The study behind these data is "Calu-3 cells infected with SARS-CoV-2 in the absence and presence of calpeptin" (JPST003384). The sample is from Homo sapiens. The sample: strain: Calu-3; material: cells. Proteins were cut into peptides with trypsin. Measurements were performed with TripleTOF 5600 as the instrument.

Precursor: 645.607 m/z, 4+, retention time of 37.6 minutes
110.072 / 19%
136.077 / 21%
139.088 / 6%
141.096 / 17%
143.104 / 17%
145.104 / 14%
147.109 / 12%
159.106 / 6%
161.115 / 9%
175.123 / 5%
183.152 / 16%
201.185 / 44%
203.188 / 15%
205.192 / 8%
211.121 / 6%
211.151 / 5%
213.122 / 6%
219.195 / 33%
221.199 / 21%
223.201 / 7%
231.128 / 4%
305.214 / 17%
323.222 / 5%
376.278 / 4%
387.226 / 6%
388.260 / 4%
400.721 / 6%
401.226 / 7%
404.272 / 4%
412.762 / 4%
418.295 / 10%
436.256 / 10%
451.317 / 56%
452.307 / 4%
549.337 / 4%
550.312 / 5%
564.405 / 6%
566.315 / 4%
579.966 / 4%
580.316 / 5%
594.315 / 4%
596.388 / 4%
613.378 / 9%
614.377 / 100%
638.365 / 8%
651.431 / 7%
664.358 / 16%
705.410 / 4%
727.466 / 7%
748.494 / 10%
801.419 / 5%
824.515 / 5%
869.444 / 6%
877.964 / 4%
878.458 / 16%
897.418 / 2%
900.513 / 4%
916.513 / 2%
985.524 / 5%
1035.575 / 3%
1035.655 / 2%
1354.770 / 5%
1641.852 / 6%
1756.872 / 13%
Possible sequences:
1) [iTRAQ8plex]-MNAK[iTRAQ8plex]WDTGENPIYK[iTRAQ8plex] (high, 90%)
Mods: an iTRAQ 8-plex tag on the N-terminus, an iTRAQ 8-plex tag on K4 and an iTRAQ 8-plex tag on K14
Molecular formula: C95[13C]21H183N28[15N]3O32S
Calculated monoisotopic mass: 2578.3982 Da
Cleavages seen: 6 of 13
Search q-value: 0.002
From protein: Integrin beta-1 (ITGB1, P05556)
Taxon: Homo sapiens
Precursor neutral mass: 2578.399 Da
Order taken from the database: N2-E9
What each peak is:
mz,ion
451.317,y1+
614.377,y2+
727.466,y3+
824.515,y4+
412.762,y4++
436.256,b1+
1641.852,b9+
878.458,b10++
869.444,b10-H2O++
136.077,imm(Y)
305.214,intact tag